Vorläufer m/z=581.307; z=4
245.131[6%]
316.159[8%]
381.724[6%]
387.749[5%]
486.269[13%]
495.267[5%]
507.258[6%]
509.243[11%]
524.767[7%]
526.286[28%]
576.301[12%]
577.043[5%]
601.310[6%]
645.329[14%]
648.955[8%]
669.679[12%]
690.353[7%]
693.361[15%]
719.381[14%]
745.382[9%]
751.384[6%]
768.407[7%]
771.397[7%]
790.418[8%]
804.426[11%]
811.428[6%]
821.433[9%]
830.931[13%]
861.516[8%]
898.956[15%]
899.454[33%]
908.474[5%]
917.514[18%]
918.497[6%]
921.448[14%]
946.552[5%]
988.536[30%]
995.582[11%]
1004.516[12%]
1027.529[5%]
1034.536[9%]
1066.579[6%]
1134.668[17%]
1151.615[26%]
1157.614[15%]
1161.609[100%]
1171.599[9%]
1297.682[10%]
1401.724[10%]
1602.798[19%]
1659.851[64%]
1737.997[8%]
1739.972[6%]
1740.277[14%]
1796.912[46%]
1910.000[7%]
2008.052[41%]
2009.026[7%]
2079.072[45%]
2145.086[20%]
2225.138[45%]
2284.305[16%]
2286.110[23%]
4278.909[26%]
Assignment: PFAPLHGGGSLHYALSRKAGAGGT (confidence 99%)
Modifications: none
Molecular formula: C104H160N32O29
Monoisotopic mass: 2321.2029 Da
Backbone bonds with an ion: 13 of 23
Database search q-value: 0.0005
Source protein: Neurofilament heavy polypeptide (Nefh, P16884)
Location: 14-37
Organism: Rattus norvegicus
Measured neutral mass: 2321.199 Da
Assignments: precursor^2 = 1161.609, y18 = 1659.851, y19 = 1796.912, y23 = 2225.138, y11 = 988.536, b5 = 526.286, y12 = 1151.615, y17 = 1602.798, y10 = 917.514, y19^2 = 898.956, y22^3 = 693.361, b10 = 921.448, b6-H2O = 645.329, y11-NH3^2 = 486.269, y12^2 = 576.301, y21^3 = 669.679, y9 = 804.426, y14 = 1401.724, y18-H2O^2 = 821.433, b11 = 1034.536, b12 = 1171.599, b3 = 316.159, y20 = 1910.000, b2 = 245.131, precursor-NH3^4 = 577.043

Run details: The origin of the sample is Rattus norvegicus. Conditions of this sample: material: striatal slice releasate; extract: C18 microbead capture. Digestion enzyme: none used. Run on timsTOF Pro 2.